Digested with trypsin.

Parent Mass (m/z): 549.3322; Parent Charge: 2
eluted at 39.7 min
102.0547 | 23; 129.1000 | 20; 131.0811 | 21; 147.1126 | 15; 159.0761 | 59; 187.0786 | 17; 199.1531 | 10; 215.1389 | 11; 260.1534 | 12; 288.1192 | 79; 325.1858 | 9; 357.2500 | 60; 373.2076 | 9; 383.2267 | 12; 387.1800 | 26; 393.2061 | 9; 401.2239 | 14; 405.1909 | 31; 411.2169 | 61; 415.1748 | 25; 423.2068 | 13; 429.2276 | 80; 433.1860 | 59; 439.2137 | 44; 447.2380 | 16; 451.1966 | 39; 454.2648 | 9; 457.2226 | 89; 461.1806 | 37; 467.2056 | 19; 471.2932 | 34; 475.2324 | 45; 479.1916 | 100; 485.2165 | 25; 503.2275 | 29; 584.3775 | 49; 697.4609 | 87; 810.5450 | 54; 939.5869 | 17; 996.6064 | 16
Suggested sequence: TGEIIINPLK
Chance of being right: 99%
Could also be: none in contention
PTMs: none
Formula: C50H88N12O15
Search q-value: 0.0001
Explained peaks: 102.0547: imm(E), 131.0811: a2, 147.1126: y1, 159.0761: b2, 288.1192: b3, 325.1858: int INP, 357.2500: y3, 454.2648: y4-NH3, 471.2932: y4, 584.3775: y5, 697.4609: y6, 810.5450: y7, 939.5869: y8, 996.6064: y9